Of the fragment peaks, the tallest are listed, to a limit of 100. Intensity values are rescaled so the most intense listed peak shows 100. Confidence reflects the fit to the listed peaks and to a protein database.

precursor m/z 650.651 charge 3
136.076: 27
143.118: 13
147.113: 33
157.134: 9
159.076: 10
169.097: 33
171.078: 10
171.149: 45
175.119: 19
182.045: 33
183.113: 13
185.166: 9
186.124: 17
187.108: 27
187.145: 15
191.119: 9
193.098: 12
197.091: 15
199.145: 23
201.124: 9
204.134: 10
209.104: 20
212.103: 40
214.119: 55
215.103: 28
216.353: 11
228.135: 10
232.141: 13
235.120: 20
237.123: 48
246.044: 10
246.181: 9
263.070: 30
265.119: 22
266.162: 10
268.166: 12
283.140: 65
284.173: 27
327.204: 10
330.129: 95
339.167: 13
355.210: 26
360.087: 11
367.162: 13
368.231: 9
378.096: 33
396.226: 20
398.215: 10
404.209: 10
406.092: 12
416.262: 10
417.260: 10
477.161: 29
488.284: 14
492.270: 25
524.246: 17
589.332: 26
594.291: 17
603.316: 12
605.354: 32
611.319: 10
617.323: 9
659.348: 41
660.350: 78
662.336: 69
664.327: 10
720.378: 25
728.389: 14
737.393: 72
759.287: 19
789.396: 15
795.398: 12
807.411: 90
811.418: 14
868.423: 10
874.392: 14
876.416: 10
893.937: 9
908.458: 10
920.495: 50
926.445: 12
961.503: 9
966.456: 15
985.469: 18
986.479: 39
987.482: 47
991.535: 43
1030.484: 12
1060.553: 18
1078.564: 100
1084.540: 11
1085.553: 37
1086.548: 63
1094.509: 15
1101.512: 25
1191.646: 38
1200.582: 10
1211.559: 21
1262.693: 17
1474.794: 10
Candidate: VDDM(+15.99)PNALSALSDLHAHK
Match probability: 0.99
Lower-ranked matches: none in contention
PTMs: oxidation on M4 | Share of listed intensity explained: 41% | Backbone bonds with an ion: 15 of 17 | Protein match: Hemoglobin subunit alpha (HBA1, P69905) | Residues whose order the peaks leave open: V1-D2, P5-N6
Peak annotations:
147.11  y1+
187.11  a2+
197.09  b2-H2O+
215.10  b2+
266.16  y2-H2O+
283.14  internal PNA
284.17  y2+
330.13  b3+
355.21  y3+
378.10  internal DDM(+15.99)
396.23  internal PNAL
404.21  y7++
477.16  b4+
492.27  y4+
605.35  y5+
720.38  y6+
728.39  y14-H2O++
737.39  y14++
789.40  y7-H2O+
807.41  y7+
868.42  y16++
920.50  y8+
966.46  b10-CH4SO+
991.54  y9+
1060.55  y10-H2O+
1078.56  y10+
1191.65  y11+
1262.69  y12+

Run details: This sample is of Homo sapiens origin. Recorded for this sample: material: wound fluid; clinical group: fingertip amputation wound; treatment: silicone finger cap. Digestion protease: trypsin. Mass spectrometer used: Q Exactive HF.